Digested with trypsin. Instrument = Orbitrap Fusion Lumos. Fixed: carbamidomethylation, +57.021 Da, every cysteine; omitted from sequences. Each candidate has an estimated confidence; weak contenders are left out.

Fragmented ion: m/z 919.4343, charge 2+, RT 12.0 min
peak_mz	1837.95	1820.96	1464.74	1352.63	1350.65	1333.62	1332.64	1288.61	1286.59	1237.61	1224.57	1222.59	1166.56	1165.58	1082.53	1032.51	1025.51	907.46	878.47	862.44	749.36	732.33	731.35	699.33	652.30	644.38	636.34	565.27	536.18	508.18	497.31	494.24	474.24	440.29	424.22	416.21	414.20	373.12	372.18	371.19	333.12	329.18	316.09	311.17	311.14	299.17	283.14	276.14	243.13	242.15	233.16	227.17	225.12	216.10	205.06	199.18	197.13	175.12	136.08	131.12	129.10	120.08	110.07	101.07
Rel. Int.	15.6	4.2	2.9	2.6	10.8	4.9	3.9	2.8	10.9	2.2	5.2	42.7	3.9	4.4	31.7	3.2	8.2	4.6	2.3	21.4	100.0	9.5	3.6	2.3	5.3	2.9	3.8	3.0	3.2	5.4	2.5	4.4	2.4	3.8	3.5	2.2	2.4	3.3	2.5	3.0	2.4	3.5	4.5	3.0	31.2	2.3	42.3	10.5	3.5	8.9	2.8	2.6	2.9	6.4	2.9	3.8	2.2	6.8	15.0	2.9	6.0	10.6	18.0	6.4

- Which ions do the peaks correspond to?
  101.07 immonium Q
120.08 immonium F
136.08 immonium Y
175.12 y1
205.06 int(GM[+15.9949])
242.15 int(LQ)
283.14 a2
299.17 int(LQG)
311.14 b2
333.12 int(QGM[+15.9949])
424.22 b3
494.24 y4
565.27 y5
731.35 y7-H2O
732.33 y7-NH3
749.36 y7
862.44 y8
1025.51 y9
1082.53 y10
1222.59 y12-CH4SO
1286.59 y12
1350.65 y13-CH4SO

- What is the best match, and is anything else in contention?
  YFLQGM[+15.9949]GYIPSASMTR
Confidence: very high

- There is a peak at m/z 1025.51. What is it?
  m/z 1025.51 is assigned as y9, that is, the last 9 residues (YIPSASMTR), charge 1+.